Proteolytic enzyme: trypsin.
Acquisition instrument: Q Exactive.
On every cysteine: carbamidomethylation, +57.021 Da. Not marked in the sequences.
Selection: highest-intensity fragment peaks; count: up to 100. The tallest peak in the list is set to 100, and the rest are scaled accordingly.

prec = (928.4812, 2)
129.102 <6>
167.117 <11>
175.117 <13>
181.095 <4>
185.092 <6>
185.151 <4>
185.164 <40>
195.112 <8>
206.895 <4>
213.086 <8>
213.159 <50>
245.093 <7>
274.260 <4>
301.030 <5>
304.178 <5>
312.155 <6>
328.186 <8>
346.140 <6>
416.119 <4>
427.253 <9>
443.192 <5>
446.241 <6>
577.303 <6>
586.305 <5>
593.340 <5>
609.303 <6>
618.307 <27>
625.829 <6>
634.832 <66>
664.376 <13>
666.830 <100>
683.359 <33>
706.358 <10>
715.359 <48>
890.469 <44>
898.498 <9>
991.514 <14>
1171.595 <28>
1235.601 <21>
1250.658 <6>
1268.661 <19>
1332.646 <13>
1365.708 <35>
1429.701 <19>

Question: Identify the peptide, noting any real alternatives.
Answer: VLVDPPPM[+15.9949]TPEAGTFIR (secure, 99%)

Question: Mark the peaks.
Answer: 175.12 [y1]; 593.34 [y5]; 664.38 [y6]; 890.47 [y8]; 991.51 [y9]; 1235.60 [y11]; 618.31 [y11++]; 1332.65 [y12]; 666.83 [y12++]; 1429.70 [y13]; 715.36 [y13++]; 213.16 [b2]; 427.25 [b4]; 586.31 [y11-CH4SO++]; 609.30 [y11-H2O++]; 1268.66 [y12-CH4SO]; 634.83 [y12-CH4SO++]; 1365.71 [y13-CH4SO]; 683.36 [y13-CH4SO++]; 706.36 [y13-H2O++]; 185.16 [a2]; 167.12 [internal PP-CO]; 185.09 [internal DP-CO]; 195.11 [internal PP]; 213.09 [internal DP]; 245.09 [internal PM[+15.9949]]; 312.16 [internal VDP]; 328.19 [internal LVD]; 346.14 [internal PM[+15.9949]T]; 443.19 [internal PPM[+15.9949]T]

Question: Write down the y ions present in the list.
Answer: y1, y5, y6, y8, y9, y11, y12 and y13.